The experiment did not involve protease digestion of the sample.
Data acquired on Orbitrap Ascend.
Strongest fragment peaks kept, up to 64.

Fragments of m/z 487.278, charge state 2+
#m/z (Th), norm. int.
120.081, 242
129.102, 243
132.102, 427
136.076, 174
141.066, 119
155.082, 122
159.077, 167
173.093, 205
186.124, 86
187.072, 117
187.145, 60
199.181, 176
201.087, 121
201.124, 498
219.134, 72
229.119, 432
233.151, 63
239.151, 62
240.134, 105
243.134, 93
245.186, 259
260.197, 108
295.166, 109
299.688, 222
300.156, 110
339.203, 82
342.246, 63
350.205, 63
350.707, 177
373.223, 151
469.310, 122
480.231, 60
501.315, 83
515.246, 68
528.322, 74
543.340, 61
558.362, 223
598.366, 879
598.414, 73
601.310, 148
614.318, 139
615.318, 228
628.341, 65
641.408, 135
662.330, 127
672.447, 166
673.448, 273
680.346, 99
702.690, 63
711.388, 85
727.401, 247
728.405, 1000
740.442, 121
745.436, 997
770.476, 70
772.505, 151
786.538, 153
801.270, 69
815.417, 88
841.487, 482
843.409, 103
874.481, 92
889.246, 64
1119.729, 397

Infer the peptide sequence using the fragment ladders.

The neutral mass calculated from the precursor m/z 487.278 and charge 2+ is 972.541 Da.

The y-ion series, read from the C-terminus, with a start of 19.018 (water plus a proton):
y1 132.102: +113.084 = L/I
y(n) 501.315: +369.213 = an unassigned stretch
y(n) 598.366: +97.051 = P
y(n) 745.436: +147.070 = F
y(n) 874.481: +129.045 = E
Subtracting the last y ion from MH+: 99.07 = V

From the N-terminus, the b series, with one proton (1.007) as its origin:
b2 229.119: +228.112 = a mass that would fit D + L/I, or E + V, or M + P
b(n) 728.405: +499.286 = an unassigned stretch
Whole peptide (MH+, less water) minus the last b ion: 227.13 = a mass that would fit A + R, or L/I + N, or Q + V

Given the precursor mass, the b ion at 728.405 and the y ion at 501.315 break bonds that are 255.16 apart: a mass that would fit R + V
Given the precursor mass, the b ion at 728.405 and the y ion at 132.102 break bonds that are 114.05 apart: N

Sequence with mass gaps: VEFP{255.16}NL. Mass does not tell L from I, so L stands for either.

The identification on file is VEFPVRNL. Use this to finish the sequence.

VR accounts for the 255.16 gap (calc. 255.170).
Whole peptide: calculated 972.539 Da, measured 972.541.

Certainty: secure
Interpreted peaks: 132.10 (y1), 501.32 (y4), 598.37 (y5), 299.69 (y5^2), 745.44 (y6), 373.22 (y6^2), 874.48 (y7), 229.12 (b2), 728.41 (b6), 711.39 (b6-NH3), 201.12 (a2), 120.08 (imm. F)